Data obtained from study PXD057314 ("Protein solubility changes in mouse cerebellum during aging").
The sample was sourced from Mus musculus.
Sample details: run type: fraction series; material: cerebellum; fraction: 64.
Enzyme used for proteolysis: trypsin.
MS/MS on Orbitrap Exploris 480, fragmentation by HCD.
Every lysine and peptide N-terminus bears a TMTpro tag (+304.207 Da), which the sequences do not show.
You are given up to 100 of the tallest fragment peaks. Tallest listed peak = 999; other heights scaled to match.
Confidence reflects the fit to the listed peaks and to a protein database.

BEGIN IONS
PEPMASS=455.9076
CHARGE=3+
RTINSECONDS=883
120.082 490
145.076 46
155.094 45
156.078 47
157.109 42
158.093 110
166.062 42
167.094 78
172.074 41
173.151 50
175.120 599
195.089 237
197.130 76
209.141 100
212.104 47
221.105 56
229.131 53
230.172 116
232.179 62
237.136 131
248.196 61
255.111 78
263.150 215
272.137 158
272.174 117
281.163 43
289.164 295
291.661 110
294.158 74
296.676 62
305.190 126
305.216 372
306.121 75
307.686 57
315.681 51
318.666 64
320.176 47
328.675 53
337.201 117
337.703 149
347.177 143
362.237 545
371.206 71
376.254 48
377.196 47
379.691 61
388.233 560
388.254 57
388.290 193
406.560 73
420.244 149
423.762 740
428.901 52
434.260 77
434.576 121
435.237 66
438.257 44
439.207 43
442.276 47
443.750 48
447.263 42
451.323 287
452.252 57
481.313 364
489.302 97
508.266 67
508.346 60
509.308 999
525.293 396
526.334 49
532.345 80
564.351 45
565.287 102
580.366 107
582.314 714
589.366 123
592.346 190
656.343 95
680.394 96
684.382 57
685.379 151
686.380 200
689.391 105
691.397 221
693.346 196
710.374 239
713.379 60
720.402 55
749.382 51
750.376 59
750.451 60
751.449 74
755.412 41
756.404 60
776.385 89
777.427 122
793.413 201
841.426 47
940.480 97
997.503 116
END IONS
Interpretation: GFM[Oxidation]QGHVNR
Confidence in the match: high, 99%
Calculated mass: 1364.6944 Da
Matched intensity: 58%
Taxon: Mus musculus
Interpreted peaks: 120.082 = F immonium; 157.109 = y1-18; 158.093 = y1-17; 167.094 = GH-28 internal; 175.120 = y1; 195.089 = GH internal; 209.141 = HV-28 internal; 237.136 = HV internal; 263.150 = y4^2; 272.137 = y2-17; 289.164 = y2; 291.661 = y5^2; 294.158 = GHV internal; 305.216 = tag ion; 347.177 = y6-17^2; 362.237 = b1; 371.206 = y3-17; 388.233 = y3; 434.576 = parent-64^3; 481.313 = a2; 508.266 = y4-17; 509.308 = b2; 525.293 = y4; 565.287 = y5-17; 582.314 = y5; 592.346 = b3-64; 656.343 = b3; 693.346 = y6-17; 710.374 = y6; 720.402 = b4-64; 777.427 = b5-64; 793.413 = y7-64; 841.426 = b5; 940.480 = y8-64